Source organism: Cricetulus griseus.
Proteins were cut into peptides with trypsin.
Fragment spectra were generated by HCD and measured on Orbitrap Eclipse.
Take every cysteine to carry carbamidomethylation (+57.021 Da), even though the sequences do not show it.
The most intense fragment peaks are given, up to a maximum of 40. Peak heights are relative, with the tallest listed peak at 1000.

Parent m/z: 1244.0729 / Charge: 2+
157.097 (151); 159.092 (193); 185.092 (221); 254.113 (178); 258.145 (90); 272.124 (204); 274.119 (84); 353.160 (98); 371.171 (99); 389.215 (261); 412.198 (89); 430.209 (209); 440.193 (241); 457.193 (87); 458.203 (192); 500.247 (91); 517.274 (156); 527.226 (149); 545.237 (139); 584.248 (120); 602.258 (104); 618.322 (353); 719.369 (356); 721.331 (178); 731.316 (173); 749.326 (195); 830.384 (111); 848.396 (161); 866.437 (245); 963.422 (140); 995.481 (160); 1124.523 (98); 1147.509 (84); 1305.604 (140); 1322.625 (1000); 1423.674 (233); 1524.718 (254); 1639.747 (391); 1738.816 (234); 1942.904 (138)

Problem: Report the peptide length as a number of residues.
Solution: The peptide is 22 residues long.

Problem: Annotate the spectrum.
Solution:
ion	m/z
a2	157.10
imm. W	159.09
b2	185.09
b3-H2O	254.11
y2-NH3	258.15
b3	272.12
int(SW)	274.12
int(PSW-H2O)	353.16
int(PSW)	371.17
y3	389.22
a4	430.21
b4-H2O	440.19
int(PTEE)	457.19
b4	458.20
y4-NH3	500.25
y4	517.27
b5-H2O	527.23
b5	545.24
b6-H2O	584.25
b6	602.26
y5	618.32
y6	719.37
a7	721.33
b7-H2O	731.32
b7	749.33
b8-H2O	830.38
b8	848.40
y7	866.44
b9	963.42
y8	995.48
y9	1124.52
b11-H2O	1147.51
y11-NH3	1305.60
y11	1322.63
y12	1423.67
y13	1524.72
y14	1639.75
y15	1738.82
y17	1942.90

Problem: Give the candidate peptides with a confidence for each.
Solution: SPSWSGFVDTTPTEEFTTQNQK
How sure: 0.99

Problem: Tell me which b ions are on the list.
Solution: b2, b3, b4, b5, b6, b7, b8 and b9.

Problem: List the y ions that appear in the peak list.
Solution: y3, y4, y5, y6, y7, y8, y9, y11, y12, y13, y14, y15 and y17.